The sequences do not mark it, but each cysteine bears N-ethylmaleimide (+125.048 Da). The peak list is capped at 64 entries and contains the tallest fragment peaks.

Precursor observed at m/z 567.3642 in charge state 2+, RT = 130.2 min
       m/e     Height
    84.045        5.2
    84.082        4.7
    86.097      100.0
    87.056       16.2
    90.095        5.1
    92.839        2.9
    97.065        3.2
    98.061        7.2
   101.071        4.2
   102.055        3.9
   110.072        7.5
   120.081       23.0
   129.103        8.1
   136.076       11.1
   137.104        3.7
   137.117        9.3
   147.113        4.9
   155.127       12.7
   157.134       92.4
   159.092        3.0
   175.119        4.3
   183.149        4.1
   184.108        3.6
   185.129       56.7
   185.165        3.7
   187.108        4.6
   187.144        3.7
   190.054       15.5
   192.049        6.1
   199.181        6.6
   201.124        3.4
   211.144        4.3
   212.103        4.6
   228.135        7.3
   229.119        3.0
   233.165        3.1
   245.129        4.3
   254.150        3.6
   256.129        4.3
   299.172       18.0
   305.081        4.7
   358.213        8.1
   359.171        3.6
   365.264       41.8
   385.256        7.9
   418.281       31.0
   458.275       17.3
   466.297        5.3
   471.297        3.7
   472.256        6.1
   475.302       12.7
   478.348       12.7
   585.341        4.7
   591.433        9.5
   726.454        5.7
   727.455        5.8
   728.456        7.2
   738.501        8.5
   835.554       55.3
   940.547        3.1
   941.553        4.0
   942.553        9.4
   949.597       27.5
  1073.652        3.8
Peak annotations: 155.13 = y1 +K[Label:13C(6)15N(2)], 365.26 = y3 +PI, 478.35 = y4 +L, 591.43 = y5 +L, 738.50 = y6 +F, 835.55 = y7 +P, 418.28 = y7(2+), 949.60 = y8 +N, 475.30 = y8(2+), 185.13 = b2 +AI, 299.17 = b3 +N, 137.12 = y1-H2O, 157.13 = a2, 183.15 = int LP-CO, 184.11 = int NP-CO, 211.14 = int LP, 212.10 = int NP, 228.14 = int IN, 245.13 = int PF, 358.21 = int PFL, 359.17 = int NPF, 471.30 = int PFLL, 472.26 = int INPF, 86.10 = immonium L/I, 87.06 = immonium N, 120.08 = immonium F
Ranked matches:
1. AINPFLLPIK[Label:13C(6)15N(2)] [0.99]
Mods: a heavy SILAC label on K10
Molecular formula: C50[13C]6H92N10[15N]2O12
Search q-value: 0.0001
From protein: E2 ubiquitin-conjugating enzyme (morgue, Q9Y165)
Position in protein: 179-188
Organism: Drosophila melanogaster
Order taken from the database: A1-I2, P8-I9

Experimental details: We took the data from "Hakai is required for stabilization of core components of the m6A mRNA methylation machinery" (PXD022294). The sample derives from Drosophila melanogaster. The sample: strain: S2R+; material: cells; silac mix: Hakai knockdown (heavy) vs lacZ control knockdown (light), forward. The proteins underwent trypsin digestion. The instrument was Q Exactive Plus, and the fragmentation method was HCD.